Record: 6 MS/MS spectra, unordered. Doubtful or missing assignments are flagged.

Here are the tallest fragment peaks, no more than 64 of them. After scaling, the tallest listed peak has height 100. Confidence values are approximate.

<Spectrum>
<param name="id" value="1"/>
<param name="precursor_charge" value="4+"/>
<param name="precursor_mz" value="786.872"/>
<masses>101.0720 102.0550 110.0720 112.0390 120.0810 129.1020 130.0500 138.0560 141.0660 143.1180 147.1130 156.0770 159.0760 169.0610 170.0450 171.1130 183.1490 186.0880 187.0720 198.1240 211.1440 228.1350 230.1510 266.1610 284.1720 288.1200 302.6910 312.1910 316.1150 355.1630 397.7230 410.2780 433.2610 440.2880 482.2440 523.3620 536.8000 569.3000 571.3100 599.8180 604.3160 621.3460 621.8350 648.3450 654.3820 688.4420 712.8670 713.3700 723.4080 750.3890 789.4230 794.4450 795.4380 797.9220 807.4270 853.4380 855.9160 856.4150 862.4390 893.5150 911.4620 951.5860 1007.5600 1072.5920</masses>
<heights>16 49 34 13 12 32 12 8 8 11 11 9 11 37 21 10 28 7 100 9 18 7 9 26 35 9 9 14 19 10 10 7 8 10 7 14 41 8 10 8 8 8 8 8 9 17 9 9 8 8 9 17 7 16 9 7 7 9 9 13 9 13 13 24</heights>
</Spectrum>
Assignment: [Acetyl]-SGEPLTKVDS[Phospho]AVQGLEATS[Phospho]PPKESHIHK [60%] / [Acetyl]-SGEPLT[Phospho]KVDSAVQGLEATS[Phospho]PPKESHIHK [25%]
Localization is not certain.
Matched peaks, taking the likeliest candidate: 101.0720 imm Q, 102.0550 a1+, 110.0720 imm H, 129.1020 y1-H2O+, 130.0500 b1+, 143.1180 internal-AV-CO, 147.1130 y1+, 159.0760 a2+, 169.0610 b2-H2O+, 171.1130 internal-AV, 183.1490 internal-PL-CO, 186.0880 internal-QG, 187.0720 b2+, 211.1440 internal-PL, 228.1350 internal-VQ, 230.1510 internal-TK, 266.1610 y2-H2O+, 284.1720 y2+, 288.1200 a3+, 312.1910 internal-PLT, 316.1150 b3+, 440.2880 internal-PLTK, 536.8000 y9++, 571.3100 y10-H3PO4++, 604.3160 y5-NH3+, 621.3460 y5+, 621.8350 y11-H3PO4++, 654.3820 internal-PLTKVD, 750.3890 y6+, 855.9160 y15++, 856.4150 y15++ isotope, 1072.5920 y9+

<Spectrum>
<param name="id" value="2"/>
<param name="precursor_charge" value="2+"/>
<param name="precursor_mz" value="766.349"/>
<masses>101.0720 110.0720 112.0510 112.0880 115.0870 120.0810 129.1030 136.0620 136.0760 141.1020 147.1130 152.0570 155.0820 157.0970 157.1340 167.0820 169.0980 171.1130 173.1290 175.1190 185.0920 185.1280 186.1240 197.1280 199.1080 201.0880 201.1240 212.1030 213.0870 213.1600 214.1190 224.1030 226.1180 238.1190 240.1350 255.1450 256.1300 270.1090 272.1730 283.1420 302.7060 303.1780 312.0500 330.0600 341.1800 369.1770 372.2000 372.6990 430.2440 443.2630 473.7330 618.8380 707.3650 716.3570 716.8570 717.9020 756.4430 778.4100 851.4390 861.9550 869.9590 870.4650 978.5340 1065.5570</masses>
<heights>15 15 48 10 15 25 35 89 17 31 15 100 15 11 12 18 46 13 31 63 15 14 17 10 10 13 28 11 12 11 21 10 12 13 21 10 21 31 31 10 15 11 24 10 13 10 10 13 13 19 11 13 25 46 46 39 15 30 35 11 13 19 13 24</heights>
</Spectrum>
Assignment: AES[Phospho]VSSIAGTTVSSR [90%]
Share of listed intensity explained: 16%
Cleavages seen: 6 of 14
Matched peaks: 112.0880 imm R-NH3, 175.1190 y1+, 201.0880 b2+, 270.1090 b3-H3PO4+, 369.1770 b4-H3PO4+, 430.2440 y4-H2O+, 707.3650 y7+, 778.4100 y8+, 978.5340 y10+, 1065.5570 y11+

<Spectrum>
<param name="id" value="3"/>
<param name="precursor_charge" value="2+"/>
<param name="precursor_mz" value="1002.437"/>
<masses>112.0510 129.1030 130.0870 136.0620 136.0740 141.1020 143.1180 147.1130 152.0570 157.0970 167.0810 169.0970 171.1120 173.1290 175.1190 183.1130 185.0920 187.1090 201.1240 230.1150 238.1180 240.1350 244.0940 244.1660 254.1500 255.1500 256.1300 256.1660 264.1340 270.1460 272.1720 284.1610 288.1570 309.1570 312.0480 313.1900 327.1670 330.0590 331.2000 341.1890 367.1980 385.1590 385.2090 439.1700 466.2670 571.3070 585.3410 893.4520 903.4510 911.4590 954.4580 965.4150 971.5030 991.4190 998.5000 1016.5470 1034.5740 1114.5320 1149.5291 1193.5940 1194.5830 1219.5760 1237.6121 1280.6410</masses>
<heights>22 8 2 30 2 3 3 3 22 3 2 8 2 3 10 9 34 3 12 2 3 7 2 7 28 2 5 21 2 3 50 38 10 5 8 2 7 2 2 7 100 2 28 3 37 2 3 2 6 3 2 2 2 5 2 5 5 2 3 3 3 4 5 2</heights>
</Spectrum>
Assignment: [Acetyl]-AAVTVSPAAS[Phospho]PTSTTTS[Phospho]PR [70%] / [Acetyl]-AAVTVSPAASPTS[Phospho]TTTS[Phospho]PR [5%]
Localization is not certain.
Matched peaks, taking the likeliest candidate: 141.1020 internal-PA-CO, 143.1180 internal-AV-CO, 157.0970 a2+, 167.0810 b2-H2O+, 169.0970 internal-PA, 171.1120 internal-AV, 173.1290 internal-VT-CO, 175.1190 y1+, 183.1130 internal-VT-H2O, 185.0920 b2+, 187.1090 internal-VS, 201.1240 internal-VT, 238.1180 internal-SPA-H2O, 240.1350 internal-PAA, 256.1300 internal-SPA, 256.1660 a3+, 270.1460 internal-TVS-H2O, 272.1720 y2+, 284.1610 b3+, 288.1570 internal-TVS, 327.1670 internal-SPAA, 367.1980 b4-H2O+, 385.2090 b4+, 439.1700 y3+, 466.2670 b5-H2O+, 571.3070 b6+

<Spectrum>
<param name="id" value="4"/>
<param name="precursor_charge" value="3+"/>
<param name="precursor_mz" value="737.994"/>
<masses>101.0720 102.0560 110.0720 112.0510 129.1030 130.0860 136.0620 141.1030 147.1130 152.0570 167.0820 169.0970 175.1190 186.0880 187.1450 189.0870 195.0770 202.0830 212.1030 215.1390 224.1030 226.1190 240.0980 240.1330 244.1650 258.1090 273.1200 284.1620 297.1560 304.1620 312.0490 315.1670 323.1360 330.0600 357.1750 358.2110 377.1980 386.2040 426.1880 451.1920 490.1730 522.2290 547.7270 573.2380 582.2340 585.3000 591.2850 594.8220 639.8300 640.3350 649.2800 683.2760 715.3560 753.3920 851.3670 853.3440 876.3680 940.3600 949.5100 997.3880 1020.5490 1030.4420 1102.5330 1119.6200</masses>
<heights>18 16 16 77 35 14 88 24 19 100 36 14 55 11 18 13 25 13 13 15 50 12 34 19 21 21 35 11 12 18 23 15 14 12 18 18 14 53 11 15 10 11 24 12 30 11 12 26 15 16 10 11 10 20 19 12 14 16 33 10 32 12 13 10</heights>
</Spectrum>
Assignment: ISNAIPSPQQAS[Phospho]SPAGSQS[Phospho]PK [35%] / ISNAIPSPQQASS[Phospho]PAGSQS[Phospho]PK [30%] / ISNAIPSPQQAS[Phospho]SPAGS[Phospho]QSPK [10%] / ISNAIPSPQQASS[Phospho]PAGS[Phospho]QSPK [5%]
Localization is not certain.
Matched peaks, taking the likeliest candidate: 101.0720 imm Q, 129.1030 y1-H2O+, 130.0860 y1-NH3+, 147.1130 y1+, 244.1650 y2+, 297.1560 b3-H2O+, 315.1670 b3+, 358.2110 a4+, 377.1980 y8-H3PO4++, 386.2040 b4+, 426.1880 y8++, 585.3000 y6-H3PO4+, 683.2760 y6+, 753.3920 y8-H3PO4+, 851.3670 y8+

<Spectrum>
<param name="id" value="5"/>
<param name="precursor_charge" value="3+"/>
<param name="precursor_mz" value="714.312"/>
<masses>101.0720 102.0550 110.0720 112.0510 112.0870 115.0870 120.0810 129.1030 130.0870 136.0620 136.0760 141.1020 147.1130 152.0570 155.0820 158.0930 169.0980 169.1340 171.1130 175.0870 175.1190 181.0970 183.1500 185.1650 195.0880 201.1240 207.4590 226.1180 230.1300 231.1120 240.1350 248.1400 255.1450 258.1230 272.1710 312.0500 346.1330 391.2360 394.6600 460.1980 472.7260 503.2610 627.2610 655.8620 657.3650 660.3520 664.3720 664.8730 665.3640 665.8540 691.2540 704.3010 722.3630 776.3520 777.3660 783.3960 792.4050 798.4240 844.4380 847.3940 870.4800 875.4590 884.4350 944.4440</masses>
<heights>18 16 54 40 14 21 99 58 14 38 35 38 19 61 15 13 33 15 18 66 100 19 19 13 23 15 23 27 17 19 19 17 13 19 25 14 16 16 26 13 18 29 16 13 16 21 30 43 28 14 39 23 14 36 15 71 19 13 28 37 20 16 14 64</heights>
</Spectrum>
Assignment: GHEM[Oxidation]HT[Phospho]PPLTPAGTDNVDR [90%]
Share of listed intensity explained: 27%
Cleavages seen: 6 of 18
Matched peaks: 102.0550 imm E, 110.0720 imm H, 112.0870 imm R-NH3, 158.0930 y1-NH3+, 175.1190 y1+, 195.0880 b2+, 226.1180 internal-PAG, 346.1330 b6-H3PO4++, 394.6600 b7-H3PO4++, 472.7260 y9++, 503.2610 y4+, 776.3520 y7+, 847.3940 y8+, 944.4440 y9+

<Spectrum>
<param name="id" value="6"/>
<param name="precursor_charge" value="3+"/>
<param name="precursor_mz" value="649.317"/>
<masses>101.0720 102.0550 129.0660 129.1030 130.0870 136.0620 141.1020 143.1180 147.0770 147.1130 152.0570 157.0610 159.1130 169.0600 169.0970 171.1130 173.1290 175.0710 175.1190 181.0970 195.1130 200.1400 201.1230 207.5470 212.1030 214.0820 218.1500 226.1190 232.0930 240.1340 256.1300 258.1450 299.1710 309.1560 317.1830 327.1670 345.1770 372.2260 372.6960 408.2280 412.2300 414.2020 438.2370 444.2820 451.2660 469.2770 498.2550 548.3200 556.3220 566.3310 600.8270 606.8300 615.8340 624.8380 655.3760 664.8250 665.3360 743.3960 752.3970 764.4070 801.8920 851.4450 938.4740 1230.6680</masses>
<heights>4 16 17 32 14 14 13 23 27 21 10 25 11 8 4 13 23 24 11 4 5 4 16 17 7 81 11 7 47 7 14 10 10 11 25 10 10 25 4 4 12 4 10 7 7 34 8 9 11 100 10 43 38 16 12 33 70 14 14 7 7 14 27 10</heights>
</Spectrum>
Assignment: SSGLSSVPASRPSS[Phospho]PPPGAK [65%] / SSGLSSVPASRPS[Phospho]SPPPGAK [15%] / SSGLSSVPAS[Phospho]RPSSPPPGAK [5%]
Localization is not certain.
Matched peaks, taking the likeliest candidate: 101.0720 internal-GA-CO, 129.0660 internal-GA, 129.1030 y1-H2O+, 130.0870 y1-NH3+, 141.1020 internal-PA-CO, 143.1180 internal-GL-CO, 147.0770 a2+, 147.1130 y1+, 157.0610 b2-H2O+, 169.0970 internal-PA, 171.1130 internal-GL, 175.0710 b2+, 195.1130 internal-PP, 200.1400 y2-H2O+, 201.1230 y2-NH3+, 214.0820 b3-H2O+, 218.1500 y2+, 226.1190 internal-PGA, 232.0930 b3+, 256.1300 internal-PAS, 258.1450 y3-NH3+, 317.1830 a4+, 327.1670 b4-H2O+, 345.1770 b4+, 372.2260 y4+, 412.2300 internal-PASR, 414.2020 b5-H2O+, 469.2770 y5+, 566.3310 y6+, 615.8340 y13-H3PO4++, 664.8250 y13++, 752.3970 y16-H3PO4++, 1230.6680 y13-H3PO4+

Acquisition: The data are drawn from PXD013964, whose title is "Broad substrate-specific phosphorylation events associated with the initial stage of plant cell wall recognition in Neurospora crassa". Species: Neurospora crassa. The digest was prepared with trypsin. Acquisition instrument: Q Exactive.